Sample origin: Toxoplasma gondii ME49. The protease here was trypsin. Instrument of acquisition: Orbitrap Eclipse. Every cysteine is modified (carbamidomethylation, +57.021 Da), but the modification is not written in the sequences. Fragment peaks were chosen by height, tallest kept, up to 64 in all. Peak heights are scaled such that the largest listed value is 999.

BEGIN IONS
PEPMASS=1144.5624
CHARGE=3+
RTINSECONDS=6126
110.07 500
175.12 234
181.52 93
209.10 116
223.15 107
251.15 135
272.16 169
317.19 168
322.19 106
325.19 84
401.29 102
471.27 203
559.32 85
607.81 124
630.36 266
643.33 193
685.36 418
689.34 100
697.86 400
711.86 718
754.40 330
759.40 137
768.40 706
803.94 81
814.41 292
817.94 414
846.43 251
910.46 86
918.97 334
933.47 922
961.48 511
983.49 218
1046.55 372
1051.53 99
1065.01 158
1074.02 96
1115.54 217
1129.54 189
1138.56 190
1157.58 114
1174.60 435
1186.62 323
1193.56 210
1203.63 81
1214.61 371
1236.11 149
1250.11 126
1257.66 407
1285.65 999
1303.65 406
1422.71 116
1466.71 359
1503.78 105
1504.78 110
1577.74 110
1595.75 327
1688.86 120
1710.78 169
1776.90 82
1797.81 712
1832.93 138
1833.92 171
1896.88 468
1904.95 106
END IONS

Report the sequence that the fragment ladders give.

Precursor m/z = 1144.5624, charge = 3+, neutral mass = 3430.665 Da.

y-ion ladder, read starting at the C-terminus, from H2O plus a proton (19.018):
y1 175.12: +156.10 = R
y3 317.19: +142.07 = maybe A + A
y5 559.32: +242.13 = a gap, perhaps E + L/I, or K + N
y6 630.36: +71.04 = A
y7 759.40: +129.04 = E
y8 846.43: +87.03 = S
y9 933.47: +87.04 = S
y10 1046.55: +113.08 = L/I
y11 1174.60: +128.05 = Q
y12 1303.65: +129.05 = E
y13 1466.71: +163.06 = Y
y14 1595.75: +129.04 = E
y15 1710.78: +115.03 = D
y16 1797.81: +87.03 = S
y17 1896.88: +99.07 = V
Gap from the last y ion to MH+: 1534.79 = a gap of unknown composition

Start at 1.007 (a proton) and follow the b series from the N-terminus:
b? 471.27: +470.26 = a gap of unknown composition
b? 685.36: +214.09 = a gap, perhaps D + V
b? 814.41: +129.05 = E
b? 961.48: +147.07 = F
b? 1115.54: +154.06 = a gap, perhaps G + P
b? 1214.61: +99.07 = V
b? 1285.65: +71.04 = A
b? 1422.71: +137.06 = H

Given the precursor mass, the b ion at 1422.71 and the y ion at 1896.88 break bonds that are 113.09 apart: L/I

These singly charged ions give only part of the sequence: [470.26][214.09]EF[154.06]VAHLVSDEYEQLSSEA[242.13][142.07]R. L is written for L/I.

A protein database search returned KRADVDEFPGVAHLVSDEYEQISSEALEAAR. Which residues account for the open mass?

KRAD accounts for the 470.26 gap (calc. 470.260).
VD accounts for the 214.09 gap (calc. 214.095).
PG accounts for the 154.06 gap (calc. 154.074).
LE accounts for the 242.13 gap (calc. 242.127).
AA accounts for the 142.07 gap (calc. 142.074).
Calculated mass 3430.664 Da; observed 3430.665 Da.

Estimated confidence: 99%
Peak annotations: 1285.65 (b12) | 933.47 (y9) | 711.86 (b13^2) | 1797.81 (y16) | 768.40 (b14^2) | 961.48 (b8) | 110.07 (immonium H) | 1896.88 (y17) | 1174.60 (y11) | 685.36 (b6) | 817.94 (b15^2) | 1257.66 (a12) | 1303.65 (y12) | 1046.55 (y10) | 1214.61 (b11) | 1466.71 (y13) | 918.97 (b17^2) | 1595.75 (y14) | 1186.62 (a11) | 814.41 (b7) | 630.36 (y6) | 846.43 (y8) | 175.12 (y1) | 983.49 (b18^2) | 1115.54 (b10) | 1193.56 (b21^2) | 471.27 (b4) | 643.33 (b12^2) | 1138.56 (precursor-H2O^3) | 1129.54 (b20^2) | 1710.78 (y15) | 317.19 (y3) | 1065.01 (b19^2) | 1236.11 (y23^2) | 759.40 (y7) | 251.15 (HL internal) | 1250.11 (b22^2) | 607.81 (b11^2) | 209.10 (AH internal) | 1422.71 (b13) | 1157.58 (y11-NH3) | 1577.74 (y14-H2O) | 223.15 (HL-CO internal) | 322.19 (AHL internal) | 1074.02 (y19^2) | 910.46 (b17-NH3^2) | 559.32 (y5) | 325.19 (PGVA internal)